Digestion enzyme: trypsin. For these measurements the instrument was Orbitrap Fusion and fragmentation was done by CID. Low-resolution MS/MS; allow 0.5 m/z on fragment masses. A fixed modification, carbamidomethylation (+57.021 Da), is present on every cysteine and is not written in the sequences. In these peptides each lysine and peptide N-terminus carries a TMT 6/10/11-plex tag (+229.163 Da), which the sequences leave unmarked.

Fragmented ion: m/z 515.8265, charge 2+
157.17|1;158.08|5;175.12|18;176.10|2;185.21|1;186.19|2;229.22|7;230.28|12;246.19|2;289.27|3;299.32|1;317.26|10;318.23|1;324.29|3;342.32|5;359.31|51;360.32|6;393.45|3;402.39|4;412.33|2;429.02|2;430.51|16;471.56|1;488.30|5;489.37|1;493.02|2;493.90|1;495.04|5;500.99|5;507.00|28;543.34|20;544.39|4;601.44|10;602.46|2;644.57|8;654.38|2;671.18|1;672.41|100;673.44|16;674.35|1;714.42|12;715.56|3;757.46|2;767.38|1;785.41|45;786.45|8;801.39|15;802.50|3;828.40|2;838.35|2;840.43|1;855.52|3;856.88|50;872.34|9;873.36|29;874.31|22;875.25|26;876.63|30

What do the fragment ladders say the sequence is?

Precursor at m/z 515.8265 and 2+, hence neutral mass 1029.638 Da.

The y series is read from the C-terminus and starts from water plus a proton (19.018):
y1 175.12: +156.10 = R
y3 359.31: +184.19 = a gap (could be A + L/I, or P + S, in either order)
y4 488.30: +128.99 = E
y5 601.44: +113.14 = L/I
y6 714.42: +112.98 = L/I
From the last y ion to the whole peptide (MH+): 316.23 = S with the terminal +229.16

From the N-terminus, the b series, with one proton (1.007) as its origin:
b1 317.26: +316.25 = S with the terminal +229.16
b2 430.51: +113.25 = L/I
b3 543.34: +112.83 = L/I
b4 672.41: +129.07 = E
b5 785.41: +113.00 = L/I
Taking water and the last b ion from MH+ leaves 227.23 = a gap (could be A + R, or L/I + N, or Q + V, in either order)

The complement of y 175.12 lies 71.12 from b 785.41: A

We match the spectrum to SLLELAR, calculated mass 1029.639 Da. These steps cannot tell L from I.

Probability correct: 99%
Ion assignments: 175.12 = y1 +R, 359.31 = y3 +LA, 488.30 = y4 +E, 601.44 = y5 +L, 714.42 = y6 +L, 317.26 = b1 +S, 430.51 = b2 +L, 543.34 = b3 +L, 672.41 = b4 +E, 785.41 = b5 +L, 158.08 = y1-NH3, 229.22 = y2-NH3, 342.32 = y3-NH3, 289.27 = a1, 402.39 = a2, 757.46 = a5, 507.00 = prec-H2O++, 360.32 = y3 isotope, 489.37 = y4 isotope, 544.39 = b3 isotope, 602.46 = y5 isotope, 673.44 = b4 isotope, 715.56 = y6 isotope, 786.45 = b5 isotope